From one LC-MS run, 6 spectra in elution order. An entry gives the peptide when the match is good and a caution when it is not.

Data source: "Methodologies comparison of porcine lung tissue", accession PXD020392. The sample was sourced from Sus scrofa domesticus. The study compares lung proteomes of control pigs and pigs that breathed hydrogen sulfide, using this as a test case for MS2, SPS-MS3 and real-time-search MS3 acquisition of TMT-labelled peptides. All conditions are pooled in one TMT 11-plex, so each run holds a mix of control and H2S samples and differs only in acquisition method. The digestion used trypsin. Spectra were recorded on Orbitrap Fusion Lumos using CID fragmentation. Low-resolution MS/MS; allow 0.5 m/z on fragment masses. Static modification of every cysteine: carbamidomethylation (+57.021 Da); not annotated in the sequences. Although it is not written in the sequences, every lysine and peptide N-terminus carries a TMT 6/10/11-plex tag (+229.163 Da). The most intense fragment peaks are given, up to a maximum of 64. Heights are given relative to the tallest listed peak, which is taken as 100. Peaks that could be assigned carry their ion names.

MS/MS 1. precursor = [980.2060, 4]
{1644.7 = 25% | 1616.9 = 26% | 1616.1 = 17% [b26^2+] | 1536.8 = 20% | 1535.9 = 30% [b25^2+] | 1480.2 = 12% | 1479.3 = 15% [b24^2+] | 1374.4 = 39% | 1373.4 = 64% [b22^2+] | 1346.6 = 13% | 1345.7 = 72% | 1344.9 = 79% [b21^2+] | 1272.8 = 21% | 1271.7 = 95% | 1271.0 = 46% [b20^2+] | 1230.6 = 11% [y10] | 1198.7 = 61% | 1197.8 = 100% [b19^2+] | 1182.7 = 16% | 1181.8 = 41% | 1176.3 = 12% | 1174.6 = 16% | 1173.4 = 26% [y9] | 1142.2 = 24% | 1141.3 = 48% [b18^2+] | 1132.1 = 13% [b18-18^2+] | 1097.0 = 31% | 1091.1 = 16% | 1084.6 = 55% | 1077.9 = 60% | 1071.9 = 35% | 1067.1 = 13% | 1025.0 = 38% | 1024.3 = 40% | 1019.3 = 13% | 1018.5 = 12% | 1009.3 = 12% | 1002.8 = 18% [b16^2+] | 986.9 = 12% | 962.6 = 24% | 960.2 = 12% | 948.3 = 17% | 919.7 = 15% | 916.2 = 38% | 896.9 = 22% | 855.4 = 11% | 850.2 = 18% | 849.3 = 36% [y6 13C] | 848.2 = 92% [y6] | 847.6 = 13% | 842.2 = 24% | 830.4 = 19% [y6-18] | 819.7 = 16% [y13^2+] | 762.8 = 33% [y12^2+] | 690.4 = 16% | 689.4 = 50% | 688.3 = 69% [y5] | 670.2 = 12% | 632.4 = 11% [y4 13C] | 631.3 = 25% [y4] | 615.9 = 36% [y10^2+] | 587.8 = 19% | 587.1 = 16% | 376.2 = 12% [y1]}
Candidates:
* LFPDGLDQTDM[Oxidation]HGDSEYNIM[Oxidation]FGPDICGPGTK, 90%
Modified residues: oxidation on M11 and oxidation on M20; Precursor error: -1.3 ppm; Intensity explained: 42%; Bond coverage: 11 of 30; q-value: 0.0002; Stretches of unproven order: L1-E16, Y17-N18, P23-D24, P28-T30

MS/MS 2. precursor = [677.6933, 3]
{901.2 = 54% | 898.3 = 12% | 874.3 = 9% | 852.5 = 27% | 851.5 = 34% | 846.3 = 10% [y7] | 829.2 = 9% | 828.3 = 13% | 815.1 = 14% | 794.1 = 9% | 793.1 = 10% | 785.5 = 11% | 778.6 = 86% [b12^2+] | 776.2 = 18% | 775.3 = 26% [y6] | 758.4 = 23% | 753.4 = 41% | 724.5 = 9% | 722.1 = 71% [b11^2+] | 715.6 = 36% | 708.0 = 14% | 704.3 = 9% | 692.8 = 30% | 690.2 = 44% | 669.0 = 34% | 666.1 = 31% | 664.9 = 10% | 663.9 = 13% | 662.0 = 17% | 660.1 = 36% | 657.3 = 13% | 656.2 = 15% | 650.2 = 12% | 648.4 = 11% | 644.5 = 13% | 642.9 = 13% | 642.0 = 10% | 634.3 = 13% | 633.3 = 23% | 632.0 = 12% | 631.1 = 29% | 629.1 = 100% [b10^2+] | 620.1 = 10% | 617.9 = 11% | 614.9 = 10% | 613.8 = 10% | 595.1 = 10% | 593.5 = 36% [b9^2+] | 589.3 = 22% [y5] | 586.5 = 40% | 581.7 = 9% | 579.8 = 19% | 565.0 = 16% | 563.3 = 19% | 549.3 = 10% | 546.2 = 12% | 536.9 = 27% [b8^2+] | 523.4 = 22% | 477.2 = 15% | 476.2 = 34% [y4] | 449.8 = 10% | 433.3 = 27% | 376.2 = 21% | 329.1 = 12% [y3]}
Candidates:
* THGFDGLDLAWIFPGR, 90%
Modified residues: only the fixed ones; Precursor error: +0.2 ppm; Intensity explained: 30%; Bond coverage: 6 of 15; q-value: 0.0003; Stretches of unproven order: T1-D8, P14-R16

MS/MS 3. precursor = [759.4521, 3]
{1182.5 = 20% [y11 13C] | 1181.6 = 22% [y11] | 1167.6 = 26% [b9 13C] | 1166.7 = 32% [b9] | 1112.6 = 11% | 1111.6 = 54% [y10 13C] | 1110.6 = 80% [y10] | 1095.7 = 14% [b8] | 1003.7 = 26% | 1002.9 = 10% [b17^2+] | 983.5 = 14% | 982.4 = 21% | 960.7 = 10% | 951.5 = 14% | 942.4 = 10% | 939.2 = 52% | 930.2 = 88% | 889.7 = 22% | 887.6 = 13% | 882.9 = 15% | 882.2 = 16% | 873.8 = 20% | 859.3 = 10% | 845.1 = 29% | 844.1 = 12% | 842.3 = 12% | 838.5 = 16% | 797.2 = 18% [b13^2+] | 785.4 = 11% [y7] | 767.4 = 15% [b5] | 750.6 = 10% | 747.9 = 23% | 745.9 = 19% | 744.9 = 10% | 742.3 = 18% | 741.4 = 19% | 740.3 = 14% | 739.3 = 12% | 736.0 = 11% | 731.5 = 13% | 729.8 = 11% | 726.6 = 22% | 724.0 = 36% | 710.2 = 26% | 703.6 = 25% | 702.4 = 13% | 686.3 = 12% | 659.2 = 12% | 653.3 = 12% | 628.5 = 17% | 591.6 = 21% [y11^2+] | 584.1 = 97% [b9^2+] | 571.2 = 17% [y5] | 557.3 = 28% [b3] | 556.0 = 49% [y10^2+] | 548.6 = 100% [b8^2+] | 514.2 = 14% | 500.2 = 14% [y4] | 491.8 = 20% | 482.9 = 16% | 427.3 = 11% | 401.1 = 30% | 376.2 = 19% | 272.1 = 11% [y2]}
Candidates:
* LTIPISQIAPDLTLADLPR, 99%
Modified residues: only the fixed ones; Precursor error: -0.4 ppm; Intensity explained: 43%; Bond coverage: 9 of 18; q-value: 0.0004; Stretches of unproven order: L1-I3, P4-I5, S6-I8, P10-L12, D16-L17, P18-R19

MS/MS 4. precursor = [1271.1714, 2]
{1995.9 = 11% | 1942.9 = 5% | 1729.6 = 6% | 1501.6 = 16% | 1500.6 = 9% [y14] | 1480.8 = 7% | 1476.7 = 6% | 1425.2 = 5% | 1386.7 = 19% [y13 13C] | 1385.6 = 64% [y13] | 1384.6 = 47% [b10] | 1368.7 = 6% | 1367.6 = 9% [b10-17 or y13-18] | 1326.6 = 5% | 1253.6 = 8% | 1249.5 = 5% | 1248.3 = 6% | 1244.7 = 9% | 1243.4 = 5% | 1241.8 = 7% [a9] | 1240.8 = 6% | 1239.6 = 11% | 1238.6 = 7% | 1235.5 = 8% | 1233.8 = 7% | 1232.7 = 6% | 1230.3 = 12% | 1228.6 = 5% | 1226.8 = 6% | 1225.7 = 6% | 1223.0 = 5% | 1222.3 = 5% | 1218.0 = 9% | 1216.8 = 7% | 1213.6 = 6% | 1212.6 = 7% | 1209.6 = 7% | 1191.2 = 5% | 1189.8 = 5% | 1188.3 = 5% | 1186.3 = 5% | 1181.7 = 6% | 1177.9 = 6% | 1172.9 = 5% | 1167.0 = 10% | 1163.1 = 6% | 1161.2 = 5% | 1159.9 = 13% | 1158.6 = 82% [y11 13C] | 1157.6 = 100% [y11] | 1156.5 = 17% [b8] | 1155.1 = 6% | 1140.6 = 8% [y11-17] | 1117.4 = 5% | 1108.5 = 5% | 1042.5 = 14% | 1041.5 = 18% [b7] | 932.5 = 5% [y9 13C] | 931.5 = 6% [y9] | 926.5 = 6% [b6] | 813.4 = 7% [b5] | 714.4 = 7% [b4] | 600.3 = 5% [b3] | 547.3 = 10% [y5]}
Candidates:
* QLENVLDDLDPESALLPAGFR, 90%
Modified residues: only the fixed ones; Precursor error: -1.7 ppm; Intensity explained: 57%; Bond coverage: 9 of 20; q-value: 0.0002; Stretches of unproven order: Q1-E3, L9-D10, P11-E12, S13-L16, P17-R21

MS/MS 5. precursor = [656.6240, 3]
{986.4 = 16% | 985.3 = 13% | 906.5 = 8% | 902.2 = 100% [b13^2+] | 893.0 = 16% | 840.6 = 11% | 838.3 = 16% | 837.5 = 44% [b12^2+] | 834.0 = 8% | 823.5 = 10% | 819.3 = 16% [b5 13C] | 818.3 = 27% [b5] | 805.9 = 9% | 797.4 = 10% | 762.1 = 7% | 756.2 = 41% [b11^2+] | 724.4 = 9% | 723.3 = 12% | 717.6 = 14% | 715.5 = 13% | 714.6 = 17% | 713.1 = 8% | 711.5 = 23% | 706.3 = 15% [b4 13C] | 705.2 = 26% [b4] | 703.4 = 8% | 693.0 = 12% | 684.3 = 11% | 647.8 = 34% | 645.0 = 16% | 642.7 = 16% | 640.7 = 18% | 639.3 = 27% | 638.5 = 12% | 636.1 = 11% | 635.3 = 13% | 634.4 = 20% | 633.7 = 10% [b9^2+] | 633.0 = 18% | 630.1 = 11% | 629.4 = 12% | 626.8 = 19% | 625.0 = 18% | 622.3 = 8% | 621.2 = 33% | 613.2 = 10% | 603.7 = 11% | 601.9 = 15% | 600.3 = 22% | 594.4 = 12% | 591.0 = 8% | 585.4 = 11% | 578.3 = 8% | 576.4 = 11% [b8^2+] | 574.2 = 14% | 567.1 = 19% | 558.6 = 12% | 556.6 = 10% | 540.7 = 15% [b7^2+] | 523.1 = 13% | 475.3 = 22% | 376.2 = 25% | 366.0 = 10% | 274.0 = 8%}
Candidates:
* FAWAIDM[Oxidation]ADEDYEF, 60%

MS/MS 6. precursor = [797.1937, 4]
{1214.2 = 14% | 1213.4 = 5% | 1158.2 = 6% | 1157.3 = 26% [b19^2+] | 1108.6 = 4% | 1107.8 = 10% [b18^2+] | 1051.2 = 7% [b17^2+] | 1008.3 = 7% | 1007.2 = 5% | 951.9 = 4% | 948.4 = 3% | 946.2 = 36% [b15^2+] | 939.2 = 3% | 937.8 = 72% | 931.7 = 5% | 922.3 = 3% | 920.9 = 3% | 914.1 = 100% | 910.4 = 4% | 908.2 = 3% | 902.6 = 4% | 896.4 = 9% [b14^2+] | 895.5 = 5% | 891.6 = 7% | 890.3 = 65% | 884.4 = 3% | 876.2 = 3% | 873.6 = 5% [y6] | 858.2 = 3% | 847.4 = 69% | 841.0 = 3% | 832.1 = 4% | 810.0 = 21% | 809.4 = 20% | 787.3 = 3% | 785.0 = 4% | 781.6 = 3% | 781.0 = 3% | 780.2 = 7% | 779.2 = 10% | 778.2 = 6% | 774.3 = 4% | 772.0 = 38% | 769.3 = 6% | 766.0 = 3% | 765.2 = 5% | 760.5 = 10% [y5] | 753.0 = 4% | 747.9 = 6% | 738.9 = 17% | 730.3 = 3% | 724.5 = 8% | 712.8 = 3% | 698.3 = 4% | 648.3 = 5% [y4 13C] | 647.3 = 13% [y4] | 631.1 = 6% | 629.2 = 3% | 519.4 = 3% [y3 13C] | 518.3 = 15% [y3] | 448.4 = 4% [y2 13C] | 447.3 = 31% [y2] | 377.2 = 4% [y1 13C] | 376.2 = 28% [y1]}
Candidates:
* AVM[Oxidation]DHVSDSFLETNVPLLVLIEAAK, 90%
Modified residues: oxidation on M3; Precursor error: -0.1 ppm; Intensity explained: 26%; Bond coverage: 10 of 24; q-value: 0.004; Stretches of unproven order: A1-N14, P16-L17